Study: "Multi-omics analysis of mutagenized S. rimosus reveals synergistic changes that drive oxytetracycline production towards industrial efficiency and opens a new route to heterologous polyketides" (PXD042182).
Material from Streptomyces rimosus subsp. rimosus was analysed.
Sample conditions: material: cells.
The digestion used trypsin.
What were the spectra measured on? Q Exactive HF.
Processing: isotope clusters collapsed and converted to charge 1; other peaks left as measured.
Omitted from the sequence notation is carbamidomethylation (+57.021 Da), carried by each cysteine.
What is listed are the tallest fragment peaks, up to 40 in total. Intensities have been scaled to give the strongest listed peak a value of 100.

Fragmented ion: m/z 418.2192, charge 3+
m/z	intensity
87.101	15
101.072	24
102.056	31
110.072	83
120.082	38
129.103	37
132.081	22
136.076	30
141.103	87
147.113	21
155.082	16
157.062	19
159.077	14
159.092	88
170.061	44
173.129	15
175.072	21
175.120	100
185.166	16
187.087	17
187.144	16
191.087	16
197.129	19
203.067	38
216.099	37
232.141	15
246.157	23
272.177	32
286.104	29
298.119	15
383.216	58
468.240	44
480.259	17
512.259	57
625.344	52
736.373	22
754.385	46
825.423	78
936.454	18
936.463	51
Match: IWQAEIEHAR
Estimated probability: 0.98
Other possibilities: none in contention
Precursor mass error: -0.2 ppm
Intensity explained: 53%
Backbone bonds with an ion: 7 of 9
Protein: DinB superfamily protein (SRIMR7_35320, A0ABY3ZBD2)
Location: 99-108
Observed mass: 1251.636 Da
Peak annotations:
- 101.072: immonium Q
- 102.056: immonium E
- 110.072: immonium H
- 159.092: immonium W
- 175.120: y1
- 246.157: y2
- 272.177: a2
- 383.216: y3
- 468.240: y8-H2O^2+
- 512.259: y4
- 625.344: y5
- 736.373: y6-H2O
- 754.385: y6
- 825.423: y7
- 936.454: y8-NH3